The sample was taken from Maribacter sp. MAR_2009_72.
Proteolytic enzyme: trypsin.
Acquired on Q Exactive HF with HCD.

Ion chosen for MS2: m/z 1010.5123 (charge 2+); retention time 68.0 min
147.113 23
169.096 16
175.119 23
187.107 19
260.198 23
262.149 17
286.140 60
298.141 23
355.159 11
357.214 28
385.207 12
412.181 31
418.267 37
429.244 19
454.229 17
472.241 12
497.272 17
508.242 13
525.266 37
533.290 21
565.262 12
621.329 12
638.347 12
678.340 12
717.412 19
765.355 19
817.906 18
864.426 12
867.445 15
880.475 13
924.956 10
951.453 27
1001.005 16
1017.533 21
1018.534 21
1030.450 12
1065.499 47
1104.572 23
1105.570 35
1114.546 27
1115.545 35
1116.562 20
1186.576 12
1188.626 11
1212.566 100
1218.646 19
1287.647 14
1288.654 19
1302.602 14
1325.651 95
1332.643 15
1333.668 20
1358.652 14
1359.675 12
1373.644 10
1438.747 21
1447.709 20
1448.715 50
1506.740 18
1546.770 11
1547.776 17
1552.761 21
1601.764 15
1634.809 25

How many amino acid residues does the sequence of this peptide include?
It has 18 residues.

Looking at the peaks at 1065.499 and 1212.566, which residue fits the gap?
Gap 147.067: phenylalanine (F), residue mass 147.068.

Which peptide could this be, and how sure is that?
1) GIPAENIIFNSVQTTEMR (99%)

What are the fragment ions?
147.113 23 n/a
169.096 16 n/a
175.119 23 y1
187.107 19 n/a
260.198 23 n/a
262.149 17 n/a
286.140 60 n/a
298.141 23 internal PAE
355.159 11 n/a
357.214 28 n/a
385.207 12 n/a
412.181 31 internal PAEN
418.267 37 n/a
429.244 19 n/a
454.229 17 n/a
472.241 12 n/a
497.272 17 n/a
508.242 13 n/a
525.266 37 internal PAENI
533.290 21 n/a
565.262 12 b6-NH3
621.329 12 n/a
638.347 12 internal PAENII
678.340 12 b7-NH3
717.412 19 n/a
765.355 19 y6
817.906 18 n/a
864.426 12 y7
867.445 15 n/a
880.475 13 n/a
924.956 10 n/a
951.453 27 y8
1001.005 16 n/a
1017.533 21 n/a
1018.534 21 n/a
1030.450 12 n/a
1065.499 47 y9
1104.572 23 n/a
1105.570 35 n/a
1114.546 27 n/a
1115.545 35 n/a
1116.562 20 n/a
1186.576 12 n/a
1188.626 11 n/a
1212.566 100 y10
1218.646 19 n/a
1287.647 14 n/a
1288.654 19 n/a
1302.602 14 n/a
1325.651 95 y11
1332.643 15 n/a
1333.668 20 n/a
1358.652 14 n/a
1359.675 12 n/a
1373.644 10 n/a
1438.747 21 y12
1447.709 20 n/a
1448.715 50 n/a
1506.740 18 n/a
1546.770 11 n/a
1547.776 17 n/a
1552.761 21 y13
1601.764 15 n/a
1634.809 25 n/a
Probably mixed in: LGDVSVDDLSHYAIDGTIK (2+), giving y1 147.113, y2 260.198, b3 286.140, b4 385.207, y4 418.267, b5 472.241, y5 533.290, y7 717.412, y8 880.475, y9 1017.533, y10 1104.572, y13 1447.709, y14 1546.770